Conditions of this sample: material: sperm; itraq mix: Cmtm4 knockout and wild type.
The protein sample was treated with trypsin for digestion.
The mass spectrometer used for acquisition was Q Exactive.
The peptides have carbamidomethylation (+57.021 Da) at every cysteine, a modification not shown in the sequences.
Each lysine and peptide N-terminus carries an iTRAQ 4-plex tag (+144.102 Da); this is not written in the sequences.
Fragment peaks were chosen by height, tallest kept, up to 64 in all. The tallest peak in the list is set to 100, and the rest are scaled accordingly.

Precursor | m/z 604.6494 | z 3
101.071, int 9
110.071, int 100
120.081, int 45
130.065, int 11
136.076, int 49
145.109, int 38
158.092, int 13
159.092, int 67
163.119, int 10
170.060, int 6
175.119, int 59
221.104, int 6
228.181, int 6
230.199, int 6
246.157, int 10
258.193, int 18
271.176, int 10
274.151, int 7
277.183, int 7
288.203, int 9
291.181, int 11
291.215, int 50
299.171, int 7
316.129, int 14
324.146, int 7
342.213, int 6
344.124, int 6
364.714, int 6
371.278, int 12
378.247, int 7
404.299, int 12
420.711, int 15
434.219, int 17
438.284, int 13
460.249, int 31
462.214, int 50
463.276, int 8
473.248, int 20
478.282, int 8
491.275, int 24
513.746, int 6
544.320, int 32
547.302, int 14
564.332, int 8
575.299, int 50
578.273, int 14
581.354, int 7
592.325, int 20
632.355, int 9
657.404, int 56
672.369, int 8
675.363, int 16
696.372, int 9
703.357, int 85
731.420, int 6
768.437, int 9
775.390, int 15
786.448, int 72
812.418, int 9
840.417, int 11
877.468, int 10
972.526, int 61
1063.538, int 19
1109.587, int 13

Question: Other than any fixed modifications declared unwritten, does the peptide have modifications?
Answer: No, nothing to report.

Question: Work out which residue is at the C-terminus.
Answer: That is arginine (R).

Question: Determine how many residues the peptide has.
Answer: 14 amino acid residues.

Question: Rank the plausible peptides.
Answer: EGMLQHWELGQALR
Confidence in the match: 0.99

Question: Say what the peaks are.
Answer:
Imm-Q 101.071
Imm-H 110.071
intact tag 145.109
y(1)-NH3 158.092
Imm-W 159.092
y(1) 175.119
a(1) 246.157
y(2)-NH3 271.176
b(1) 274.151
y(2) 288.203
internal LGQ 299.171
internal WE 316.129
internal HW 324.146
y(3)-NH3 342.213
b(6)++ 420.711
a(3) 434.219
b(3) 462.214
b(7)++ 513.746
y(5) 544.320
a(4) 547.302
b(4) 575.299
b(8)++ 578.273
y(6) 657.404
a(5) 675.363
b(5) 703.357
y(7)-H2O 768.437
y(7) 786.448
a(6) 812.418
b(6) 840.417
y(8) 972.526
y(9) 1109.587

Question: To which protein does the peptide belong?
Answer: Lysosomal acid phosphatase (Acp2, P24638), residues 71 to 84.

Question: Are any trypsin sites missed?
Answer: Zero missed sites.

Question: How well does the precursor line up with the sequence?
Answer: From the calculated m/z, 604.6496, an error of -0.4 ppm follows.

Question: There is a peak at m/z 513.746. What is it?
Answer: The ion observed at m/z 513.746 is b(7)++. It represents the first 7 residues (EGMLQHW), charge 2+.